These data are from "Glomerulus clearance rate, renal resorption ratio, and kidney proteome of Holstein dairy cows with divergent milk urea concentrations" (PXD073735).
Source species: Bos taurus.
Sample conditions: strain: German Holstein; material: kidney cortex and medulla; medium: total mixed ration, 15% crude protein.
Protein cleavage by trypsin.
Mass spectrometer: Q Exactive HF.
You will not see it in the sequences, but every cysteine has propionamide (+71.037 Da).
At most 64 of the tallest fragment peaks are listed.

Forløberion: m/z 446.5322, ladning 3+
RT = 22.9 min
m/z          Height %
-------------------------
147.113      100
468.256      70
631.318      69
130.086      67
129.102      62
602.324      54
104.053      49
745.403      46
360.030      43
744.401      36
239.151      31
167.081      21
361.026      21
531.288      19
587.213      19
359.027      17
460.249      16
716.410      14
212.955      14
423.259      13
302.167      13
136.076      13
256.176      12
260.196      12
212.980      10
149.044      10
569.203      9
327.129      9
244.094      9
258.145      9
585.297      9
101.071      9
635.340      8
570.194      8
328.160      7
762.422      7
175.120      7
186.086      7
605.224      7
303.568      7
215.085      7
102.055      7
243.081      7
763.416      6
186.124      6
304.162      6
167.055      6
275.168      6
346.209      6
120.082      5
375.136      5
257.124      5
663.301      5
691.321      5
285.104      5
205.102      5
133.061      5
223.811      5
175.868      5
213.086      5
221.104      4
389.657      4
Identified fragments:
101.071 → imm Q
102.055 → a1
104.053 → imm M
129.102 → y1-H2O
130.086 → y1-NH3
147.113 → y1
243.081 → b2-H2O
257.124 → internal AAN
258.145 → y2-NH3
275.168 → y2
328.160 → internal AANA
346.209 → y3
460.249 → y4
531.288 → y5
585.297 → y6-NH3
587.213 → b5-H2O
602.324 → y6
605.224 → b5
ID: EMDQTMAANAQK - 99%
Elemental formula: C52H88N16O21S2
Share of listed intensity explained: 42%
Bonds covered: 7 of 11
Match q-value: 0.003
Order not shown by the fragments: E1-T5